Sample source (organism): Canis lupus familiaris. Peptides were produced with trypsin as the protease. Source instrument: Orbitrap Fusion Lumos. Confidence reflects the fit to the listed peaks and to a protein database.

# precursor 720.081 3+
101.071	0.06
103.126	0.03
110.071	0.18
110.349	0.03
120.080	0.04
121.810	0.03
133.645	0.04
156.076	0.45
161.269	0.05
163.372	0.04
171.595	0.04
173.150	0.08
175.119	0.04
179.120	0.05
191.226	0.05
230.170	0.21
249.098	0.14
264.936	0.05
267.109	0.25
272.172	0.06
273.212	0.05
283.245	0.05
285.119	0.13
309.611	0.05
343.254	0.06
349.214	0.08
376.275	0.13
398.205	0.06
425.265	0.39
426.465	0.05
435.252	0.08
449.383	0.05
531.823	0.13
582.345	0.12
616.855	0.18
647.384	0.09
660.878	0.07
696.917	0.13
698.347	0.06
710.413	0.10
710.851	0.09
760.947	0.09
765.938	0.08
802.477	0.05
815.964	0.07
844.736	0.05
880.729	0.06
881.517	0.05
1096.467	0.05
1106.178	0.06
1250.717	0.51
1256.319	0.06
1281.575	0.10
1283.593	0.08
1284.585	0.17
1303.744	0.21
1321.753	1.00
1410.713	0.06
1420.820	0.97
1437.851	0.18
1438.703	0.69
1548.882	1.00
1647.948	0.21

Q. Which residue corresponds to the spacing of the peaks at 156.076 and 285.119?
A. That is a gap of 129.043, so it matches glutamate (E) (residue mass 129.043).

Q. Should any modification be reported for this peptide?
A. Yes. On the peptide: a TMT 6/10/11-plex tag on the N-terminus and a TMT 6/10/11-plex tag on K1.

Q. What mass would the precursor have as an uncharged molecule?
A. 2157.221 Da. Working: subtract the proton mass 1.00728 from the m/z, then multiply by 3.

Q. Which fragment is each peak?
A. y1 at 156.076, y2 at 285.119, y3 at 398.205, b3^2+ at 425.265, b5^2+ at 531.823, b6^2+ at 582.345, b7 at 1250.717, b8 at 1321.753, b9 at 1420.820, b10 at 1548.882, b11 at 1647.948, y2-H2O at 267.109, b7-H2O^2+ at 616.855, b8-H2O at 1303.744, b10-H2O^2+ at 765.938, b11-NH3^2+ at 815.964, imm. Q at 101.071, imm. H at 110.071, imm. F at 120.080, tag ion at 230.170

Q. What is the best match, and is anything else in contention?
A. (tmt)-K(tmt)FDVNTSAVQVLIEH [very high, 99%]

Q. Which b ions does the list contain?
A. b3, b5, b6, b7, b8, b9, b10 and b11.

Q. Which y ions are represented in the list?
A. y1, y2 and y3.

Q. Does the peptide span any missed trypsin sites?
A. 1 left uncut: after K1.